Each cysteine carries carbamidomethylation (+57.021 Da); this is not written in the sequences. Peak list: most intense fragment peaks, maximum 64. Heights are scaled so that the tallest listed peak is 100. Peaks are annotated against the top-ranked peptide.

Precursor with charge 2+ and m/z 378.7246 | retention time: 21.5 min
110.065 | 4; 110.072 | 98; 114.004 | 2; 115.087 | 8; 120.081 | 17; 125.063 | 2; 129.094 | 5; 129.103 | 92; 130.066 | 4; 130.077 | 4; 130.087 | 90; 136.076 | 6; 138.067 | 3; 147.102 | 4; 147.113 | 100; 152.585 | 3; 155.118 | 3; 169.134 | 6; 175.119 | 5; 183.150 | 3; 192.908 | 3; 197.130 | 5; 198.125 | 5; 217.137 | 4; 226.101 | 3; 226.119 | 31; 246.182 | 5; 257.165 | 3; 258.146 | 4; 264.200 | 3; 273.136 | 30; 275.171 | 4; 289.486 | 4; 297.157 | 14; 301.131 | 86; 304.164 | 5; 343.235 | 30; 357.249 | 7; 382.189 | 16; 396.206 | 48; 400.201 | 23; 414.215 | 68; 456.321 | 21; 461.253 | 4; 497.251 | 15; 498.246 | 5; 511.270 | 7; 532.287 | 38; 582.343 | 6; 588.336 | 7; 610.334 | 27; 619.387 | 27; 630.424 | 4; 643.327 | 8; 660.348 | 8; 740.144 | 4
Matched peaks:
m/z 147.113: y1 +K
m/z 246.182: y2 +V
m/z 343.235: y3 +P
m/z 456.321: y4 +I
m/z 619.387: y5 +Y
m/z 301.131: b2 +HY
m/z 414.215: b3 +I
m/z 511.270: b4 +P
m/z 610.334: b5 +V
m/z 129.103: y1-H2O
m/z 130.087: y1-NH3
m/z 396.206: b3-H2O
m/z 273.136: a2
m/z 582.343: a5
m/z 169.134: PV-CO internal
m/z 197.130: PV internal
m/z 110.072: Imm-H
m/z 136.076: Imm-Y
Peptide call: HYIPVK
Probability correct: 0.65
Could also be: HYLPVK (confidence 0.35)
Mass alone cannot separate the I and L versions.
Neutral mass: 755.435 Da

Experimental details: Source organism: Homo sapiens. Fragmented using HCD.